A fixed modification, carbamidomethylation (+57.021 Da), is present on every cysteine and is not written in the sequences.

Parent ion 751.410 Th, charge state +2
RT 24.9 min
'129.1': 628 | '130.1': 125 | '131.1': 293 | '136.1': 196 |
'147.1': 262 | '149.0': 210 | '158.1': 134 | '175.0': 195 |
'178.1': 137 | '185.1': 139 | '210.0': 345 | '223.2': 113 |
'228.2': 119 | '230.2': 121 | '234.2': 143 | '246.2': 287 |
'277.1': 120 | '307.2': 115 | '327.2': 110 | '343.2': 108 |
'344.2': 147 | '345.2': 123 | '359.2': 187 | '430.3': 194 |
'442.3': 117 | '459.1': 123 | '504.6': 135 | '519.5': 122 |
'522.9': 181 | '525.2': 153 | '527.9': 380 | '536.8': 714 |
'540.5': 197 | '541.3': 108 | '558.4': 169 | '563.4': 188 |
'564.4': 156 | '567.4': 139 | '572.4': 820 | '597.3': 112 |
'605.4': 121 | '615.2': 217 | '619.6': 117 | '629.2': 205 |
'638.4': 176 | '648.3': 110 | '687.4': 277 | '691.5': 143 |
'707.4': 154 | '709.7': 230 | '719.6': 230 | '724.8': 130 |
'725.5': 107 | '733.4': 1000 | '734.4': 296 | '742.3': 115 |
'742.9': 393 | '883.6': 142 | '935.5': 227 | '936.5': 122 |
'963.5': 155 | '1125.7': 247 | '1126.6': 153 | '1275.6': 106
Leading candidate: KTM[Oxidation]EINTTHAIVK
Estimated probability: 99%
Intensity explained: 48% | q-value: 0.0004 | Source protein: Heat shock protein 83 (HSP83, P12861) | Order taken from the database: E4-I5
Fragment ions:
'129.1': 628 "y1-H2O" | '130.1': 125 "unassigned" | '131.1': 293 "unassigned" | '136.1': 196 "unassigned" |
'147.1': 262 "y1" | '149.0': 210 "unassigned" | '158.1': 134 "unassigned" | '175.0': 195 "unassigned" |
'178.1': 137 "unassigned" | '185.1': 139 "unassigned" | '210.0': 345 "unassigned" | '223.2': 113 "unassigned" |
'228.2': 119 "y2-H2O" | '230.2': 121 "b2" | '234.2': 143 "unassigned" | '246.2': 287 "y2" |
'277.1': 120 "unassigned" | '307.2': 115 "unassigned" | '327.2': 110 "unassigned" | '343.2': 108 "unassigned" |
'344.2': 147 "unassigned" | '345.2': 123 "unassigned" | '359.2': 187 "y3" | '430.3': 194 "y4" |
'442.3': 117 "y8++" | '459.1': 123 "unassigned" | '504.6': 135 "unassigned" | '519.5': 122 "unassigned" |
'522.9': 181 "unassigned" | '525.2': 153 "unassigned" | '527.9': 380 "b9-H2O++" | '536.8': 714 "b9++" |
'540.5': 197 "unassigned" | '541.3': 108 "unassigned" | '558.4': 169 "unassigned" | '563.4': 188 "unassigned" |
'564.4': 156 "unassigned" | '567.4': 139 "y5" | '572.4': 820 "b10++" | '597.3': 112 "unassigned" |
'605.4': 121 "unassigned" | '615.2': 217 "unassigned" | '619.6': 117 "unassigned" | '629.2': 205 "unassigned" |
'638.4': 176 "unassigned" | '648.3': 110 "unassigned" | '687.4': 277 "y12++" | '691.5': 143 "unassigned" |
'707.4': 154 "unassigned" | '709.7': 230 "unassigned" | '719.6': 230 "unassigned" | '724.8': 130 "unassigned" |
'725.5': 107 "unassigned" | '733.4': 1000 "b6" | '734.4': 296 "b6 13C" | '742.3': 115 "p-H2O++" |
'742.9': 393 "unassigned" | '883.6': 142 "y8" | '935.5': 227 "b8" | '936.5': 122 "b8 13C" |
'963.5': 155 "unassigned" | '1125.7': 247 "y10" | '1126.6': 153 "y10 13C" | '1275.6': 106 "unassigned"

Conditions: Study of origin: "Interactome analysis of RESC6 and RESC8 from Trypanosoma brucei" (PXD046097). Origin (species): Trypanosoma brucei. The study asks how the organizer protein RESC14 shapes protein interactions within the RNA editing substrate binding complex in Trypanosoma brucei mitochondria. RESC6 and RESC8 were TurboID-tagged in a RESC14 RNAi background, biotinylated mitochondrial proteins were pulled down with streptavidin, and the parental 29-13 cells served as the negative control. Conditions of this sample: strain: procyclic form 29-13; material: mitochondrial extract; extract: streptavidin pulldown of biotinylated proteins; genotype: parental (no TurboID). Cleavage enzyme: trypsin. These are HCD spectra acquired on Orbitrap Fusion Lumos. Fragment tolerance: 0.5 m/z.